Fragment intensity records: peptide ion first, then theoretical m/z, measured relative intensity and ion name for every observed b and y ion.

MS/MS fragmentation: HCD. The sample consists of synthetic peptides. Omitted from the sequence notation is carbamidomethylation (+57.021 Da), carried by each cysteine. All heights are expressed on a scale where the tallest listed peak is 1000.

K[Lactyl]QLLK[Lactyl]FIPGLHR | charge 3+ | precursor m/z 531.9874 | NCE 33
• 175.119 → 104 = y1,
• 241.645 → 7 = y4^2+,
• 290.172 → 243 = y5^2+,
• 312.178 → 25 = y2,
• 329.182 → 74 = b2,
• 378.237 → 57 = b5^2+,
• 425.262 → 29 = y3,
• 442.266 → 97 = b3,
• 482.283 → 117 = y4,
• 520.306 → 12 = y8^2+,
• 555.350 → 125 = b4,
• 579.336 → 1000 = y5,
• 692.420 → 40 = y6,
• 755.466 → 140 = b5,
• 839.489 → 39 = y7,
• 902.535 → 75 = b6

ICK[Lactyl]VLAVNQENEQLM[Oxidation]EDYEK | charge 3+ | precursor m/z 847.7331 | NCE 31
• 147.113 → 551 = y1,
• 276.155 → 420 = y2,
• 342.148 → 18 = y5^2+,
• 343.699 → 1000 = b5^2+,
• 439.219 → 530 = y3,
• 472.207 → 49 = y7^2+,
• 474.238 → 238 = b3,
• 536.237 → 84 = y8^2+,
• 554.246 → 290 = y4,
• 600.758 → 35 = y9^2+,
• 683.288 → 778 = y5,
• 757.428 → 57 = b6,
• 830.324 → 607 = y6,
• 929.956 → 63 = b15^2+,
• 943.408 → 472 = y7,
• 1051.990 → 597 = b17^2+,
• 1071.466 → 181 = y8,
• 1134.539 → 132 = y18^2+,
• 1200.509 → 332 = y9,
• 1314.552 → 402 = y10,
• 1443.594 → 202 = y11,
• 1571.653 → 25 = y12

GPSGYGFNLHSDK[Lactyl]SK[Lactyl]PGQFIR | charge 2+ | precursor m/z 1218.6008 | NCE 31
• 175.119 → 445 = y1,
• 288.203 → 82 = y2,
• 299.135 → 31 = b4,
• 435.271 → 127 = y3,
• 462.198 → 37 = b5,
• 519.220 → 96 = b6,
• 563.330 → 18 = y4,
• 620.352 → 81 = y5,
• 717.404 → 1000 = y6,
• 772.397 → 85 = y12^2+,
• 780.331 → 27 = b8,
• 828.939 → 17 = y13^2+,
• 860.402 → 21 = b15^2+,
• 893.415 → 40 = b9,
• 908.929 → 26 = b16^2+,
• 917.520 → 221 = y7,
• 988.005 → 124 = y16^2+,
• 1004.552 → 97 = y8,
• 1030.474 → 335 = b10,
• 1069.537 → 27 = y17^2+,
• 1098.048 → 34 = y18^2+,
• 1117.506 → 11 = b11,
• 1131.545 → 32 = b20^2+,
• 1204.668 → 105 = y9,
• 1232.533 → 165 = b12,
• 1319.695 → 82 = y10,
• 1406.727 → 510 = y11,
• 1432.649 → 64 = b13,
• 1519.681 → 6 = b14,
• 1543.786 → 246 = y12,
• 1656.870 → 36 = y13,
• 1719.797 → 120 = b15,
• 1816.850 → 11 = b16,
• 1975.003 → 30 = y16

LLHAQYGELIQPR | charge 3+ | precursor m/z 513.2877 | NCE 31
• 136.589 → 2 = y2^2+,
• 175.119 → 109 = y1,
• 218.139 → 2 = b4^2+,
• 227.175 → 34 = b2,
• 257.161 → 39 = y4^2+,
• 272.172 → 210 = y2,
• 282.169 → 13 = b5^2+,
• 313.703 → 12 = y5^2+,
• 363.700 → 8 = b6^2+,
• 364.234 → 60 = b3,
• 392.211 → 17 = b7^2+,
• 400.230 → 309 = y3,
• 406.735 → 5 = y7^2+,
• 435.271 → 46 = b4,
• 456.732 → 17 = b8^2+,
• 513.314 → 1000 = y4,
• 563.330 → 87 = b5,
• 569.816 → 1 = b10^2+,
• 626.398 → 235 = y5,
• 656.344 → 2 = y11^2+,
• 682.372 → 7 = b12^2+,
• 712.886 → 2 = y12^2+,
• 726.393 → 53 = b6,
• 755.441 → 82 = y6,
• 783.415 → 61 = b7,
• 812.462 → 64 = y7,
• 912.457 → 190 = b8,
• 975.526 → 8 = y8,
• 1025.542 → 41 = b9,
• 1138.625 → 2 = b10,
• 1174.621 → 3 = y10

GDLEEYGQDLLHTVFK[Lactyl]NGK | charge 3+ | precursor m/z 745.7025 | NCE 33
• 147.113 → 179 = y1,
• 173.056 → 203 = b2,
• 204.134 → 388 = y2,
• 286.140 → 493 = b3,
• 318.177 → 581 = y3,
• 415.182 → 257 = b4,
• 501.772 → 193 = y8^2+,
• 518.293 → 415 = y4,
• 544.225 → 76 = b5,
• 558.314 → 42 = y9^2+,
• 614.856 → 143 = y10^2+,
• 665.362 → 626 = y5,
• 672.370 → 212 = y11^2+,
• 707.288 → 41 = b6,
• 736.399 → 89 = y12^2+,
• 764.430 → 352 = y6,
• 764.910 → 849 = y13^2+,
• 846.441 → 813 = y14^2+,
• 865.478 → 658 = y7,
• 910.963 → 482 = y15^2+,
• 975.484 → 304 = y16^2+,
• 1002.537 → 1000 = y8,
• 1032.026 → 37 = y17^2+,
• 1115.621 → 425 = y9,
• 1228.705 → 146 = y10,
• 1343.732 → 193 = y11,
• 1528.812 → 72 = y13

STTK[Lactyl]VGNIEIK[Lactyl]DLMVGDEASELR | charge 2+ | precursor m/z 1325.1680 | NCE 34
• 175.119 → 292 = y1,
• 189.087 → 144 = b2,
• 288.203 → 401 = y2,
• 417.246 → 63 = y3,
• 490.251 → 273 = b4,
• 504.278 → 148 = y4,
• 575.315 → 302 = y5,
• 589.319 → 94 = b5,
• 704.357 → 752 = y6,
• 760.384 → 85 = b7,
• 819.384 → 108 = y7,
• 873.468 → 110 = b8,
• 876.406 → 1000 = y8,
• 975.474 → 490 = y9,
• 1106.515 → 508 = y10,
• 1219.599 → 581 = y11,
• 1334.626 → 484 = y12,
• 1534.742 → 571 = y13,
• 1647.826 → 241 = y14,
• 1776.868 → 346 = y15,
• 1889.953 → 128 = y16

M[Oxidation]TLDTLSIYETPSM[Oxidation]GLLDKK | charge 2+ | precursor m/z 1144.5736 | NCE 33
• 147.113 → 264 = y1,
• 249.090 → 1000 = b2,
• 275.208 → 477 = y2,
• 362.174 → 621 = b3,
• 477.201 → 562 = b4,
• 578.249 → 211 = b5,
• 673.424 → 250 = y6,
• 1004.544 → 791 = y9,
• 1105.592 → 382 = y10,
• 1234.635 → 323 = y11,
• 1397.698 → 729 = y12,
• 1468.688 → 170 = b13,
• 1510.782 → 187 = y13,
• 1597.814 → 517 = y14

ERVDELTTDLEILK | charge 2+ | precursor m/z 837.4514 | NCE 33
• 147.113 → 383 = y1,
• 260.197 → 468 = y2,
• 286.151 → 29 = b2,
• 373.281 → 156 = y3,
• 422.214 → 58 = b7^2+,
• 500.246 → 170 = b4,
• 502.324 → 55 = y4,
• 530.251 → 172 = b9^2+,
• 586.793 → 83 = b10^2+,
• 615.408 → 126 = y5,
• 629.289 → 90 = b5,
• 651.315 → 78 = b11^2+,
• 707.857 → 13 = b12^2+,
• 730.435 → 16 = y6,
• 742.373 → 138 = b6,
• 772.930 → 37 = y13^2+,
• 831.482 → 16 = y7,
• 843.421 → 101 = b7,
• 932.530 → 42 = y8,
• 944.468 → 59 = b8,
• 1045.614 → 28 = y9,
• 1059.495 → 737 = b9,
• 1172.579 → 192 = b10,
• 1174.656 → 21 = y10,
• 1289.683 → 18 = y11,
• 1301.622 → 1000 = b11,
• 1388.752 → 48 = y12,
• 1414.706 → 336 = b12,
• 1527.790 → 134 = b13,
• 1544.853 → 14 = y13

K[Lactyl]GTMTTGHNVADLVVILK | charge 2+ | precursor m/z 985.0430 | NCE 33
• 147.113 → 244 = y1,
• 258.145 → 122 = b2,
• 260.197 → 385 = y2,
• 359.193 → 287 = b3,
• 373.281 → 231 = y3,
• 472.349 → 145 = y4,
• 490.233 → 34 = b4,
• 500.729 → 28 = b9^2+,
• 550.264 → 72 = b10^2+,
• 571.418 → 54 = y5,
• 585.782 → 62 = b11^2+,
• 643.296 → 1000 = b12^2+,
• 684.502 → 41 = y6,
• 699.838 → 351 = b13^2+,
• 740.430 → 30 = y14^2+,
• 749.372 → 131 = b14^2+,
• 886.409 → 103 = b8,
• 1000.452 → 79 = b9,
• 1083.677 → 35 = y10,
• 1099.520 → 133 = b10,
• 1170.557 → 89 = b11,
• 1220.736 → 63 = y11,
• 1277.758 → 59 = y12,
• 1285.584 → 243 = b12,
• 1378.805 → 63 = y13,
• 1398.668 → 228 = b13,
• 1479.853 → 41 = y14,
• 1497.737 → 216 = b14,
• 1596.805 → 199 = b15,
• 1709.889 → 45 = b16

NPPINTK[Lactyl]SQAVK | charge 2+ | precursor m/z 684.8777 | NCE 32
• 147.113 → 318 = y1,
• 212.103 → 293 = b2,
• 246.181 → 88 = y2,
• 309.156 → 115 = b3,
• 317.218 → 107 = y3,
• 419.227 → 6 = b7^2+,
• 422.240 → 41 = b4,
• 445.277 → 42 = y4,
• 462.743 → 5 = b8^2+,
• 474.261 → 19 = y8^2+,
• 532.309 → 142 = y5,
• 536.283 → 22 = b5,
• 562.291 → 12 = b10^2+,
• 579.330 → 202 = y10^2+,
• 627.856 → 1000 = y11^2+,
• 637.330 → 13 = b6,
• 732.425 → 88 = y6,
• 833.473 → 108 = y7,
• 837.446 → 12 = b7,
• 924.479 → 5 = b8,
• 947.516 → 326 = y8,
• 1060.600 → 94 = y9,
• 1123.574 → 15 = b10,
• 1157.652 → 528 = y10,
• 1254.705 → 3 = y11

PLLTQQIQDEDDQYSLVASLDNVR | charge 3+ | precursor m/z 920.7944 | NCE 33
• 175.119 → 286 = y1,
• 211.144 → 148 = b2,
• 274.187 → 104 = y2,
• 324.228 → 103 = b3,
• 388.230 → 301 = y3,
• 425.276 → 90 = b4,
• 503.257 → 185 = y4,
• 553.334 → 109 = b5,
• 616.341 → 154 = y5,
• 681.393 → 310 = b6,
• 703.373 → 598 = y6,
• 774.410 → 1000 = y7,
• 794.477 → 331 = b7,
• 873.479 → 669 = y8,
• 922.536 → 205 = b8,
• 986.563 → 231 = y9,
• 1037.563 → 91 = b9,
• 1073.595 → 437 = y10,
• 1166.605 → 84 = b10,
• 1236.658 → 157 = y11,
• 1281.632 → 79 = b11,
• 1396.659 → 94 = b12,
• 1479.744 → 36 = y13,
• 1524.718 → 57 = b13

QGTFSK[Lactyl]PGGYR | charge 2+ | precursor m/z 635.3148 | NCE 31
• 186.087 → 92 = b2,
• 275.143 → 17 = y5^2+,
• 287.135 → 65 = b3,
• 338.182 → 18 = y2,
• 375.201 → 43 = y6^2+,
• 395.204 → 25 = y3,
• 434.203 → 10 = b4,
• 452.225 → 53 = y4,
• 492.251 → 16 = y8^2+,
• 521.235 → 18 = b5,
• 548.259 → 10 = b10^2+,
• 549.278 → 1000 = y5,
• 749.394 → 159 = y6,
• 818.404 → 14 = b7,
• 836.426 → 303 = y7,
• 932.447 → 1 = b9,
• 983.495 → 153 = y8,
• 1084.542 → 98 = y9,
• 1141.564 → 50 = y10

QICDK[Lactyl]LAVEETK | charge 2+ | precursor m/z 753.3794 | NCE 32
• 147.113 → 356 = y1,
• 242.150 → 149 = b2,
• 248.160 → 116 = y2,
• 377.203 → 67 = y3,
• 402.181 → 25 = b3,
• 415.707 → 185 = b6^2+,
• 506.246 → 292 = y4,
• 605.314 → 184 = y5,
• 676.351 → 186 = y6,
• 717.324 → 60 = b5,
• 789.435 → 254 = y7,
• 989.551 → 130 = y8,
• 1000.513 → 1000 = b8,
• 1104.578 → 115 = y9